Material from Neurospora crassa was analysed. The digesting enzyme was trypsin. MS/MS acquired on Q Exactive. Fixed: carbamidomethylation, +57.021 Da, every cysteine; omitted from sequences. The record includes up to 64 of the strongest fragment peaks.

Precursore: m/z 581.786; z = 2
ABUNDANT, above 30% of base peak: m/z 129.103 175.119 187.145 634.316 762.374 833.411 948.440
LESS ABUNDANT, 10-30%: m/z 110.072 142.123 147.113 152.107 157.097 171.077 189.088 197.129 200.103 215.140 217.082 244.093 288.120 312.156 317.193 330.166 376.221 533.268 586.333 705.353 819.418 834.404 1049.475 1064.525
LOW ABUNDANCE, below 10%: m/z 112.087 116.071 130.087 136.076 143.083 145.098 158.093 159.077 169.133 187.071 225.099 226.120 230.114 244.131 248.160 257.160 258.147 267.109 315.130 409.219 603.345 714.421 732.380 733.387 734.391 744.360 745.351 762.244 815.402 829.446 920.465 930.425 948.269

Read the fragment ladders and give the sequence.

The precursor appears at m/z 581.786 with charge 2+; its neutral mass is 1161.557 Da.

Here is the y series, read from the C-terminus and starting from water plus a proton (19.018):
y1 175.119: +156.101 = R
y3 317.193: +142.074 = a gap consistent with A + A
y5 533.268: +216.075 = a gap that could be D + T, or E + S
y6 634.316: +101.048 = T
y7 705.353: +71.037 = A
y8 762.374: +57.021 = G
y9 833.411: +71.037 = A
y10 948.440: +115.029 = D
Mass difference, last y ion to MH+: 214.12 = a gap that could be L/I + T

b series, N-terminal end first, starting from the mass of a proton (1.007):
b2 215.140: +214.133 = a gap that could be L/I + T
b3 330.166: +115.026 = D

What the steps support is [gap 214.133]DAGAT[gap 216.075][gap 142.074]R; they leave the rest open.

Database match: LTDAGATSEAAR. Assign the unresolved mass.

214.133 Da is LT, whose residues add up to 214.132.
216.075 Da is SE, whose residues add up to 216.075.
142.074 Da is AA, whose residues add up to 142.074.
Whole peptide: calculated 1161.563 Da, measured 1161.557.

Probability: 99%
Annotation: [(112.09, "imm(R-NH3)"), (143.08, "int(AA)"), (158.09, "y1-NH3"), (159.08, "int(DA-CO)"), (171.08, "int(TS-H2O)"), (175.12, "y1"), (187.07, "int(DA)"), (187.15, "a2"), (189.09, "int(TS)"), (197.13, "b2-H2O"), (200.10, "int(AGA)"), (215.14, "b2"), (217.08, "int(TD)"), (230.11, "int(GAT)"), (244.09, "int(DAG)"), (288.12, "int(TDA)"), (312.16, "b3-H2O"), (315.13, "int(DAGA)"), (317.19, "y3"), (330.17, "b3"), (533.27, "y5"), (634.32, "y6"), (705.35, "y7"), (744.36, "y8-H2O"), (745.35, "y8-NH3"), (762.37, "y8"), (815.40, "y9-H2O"), (833.41, "y9"), (930.43, "y10-H2O"), (948.44, "y10")]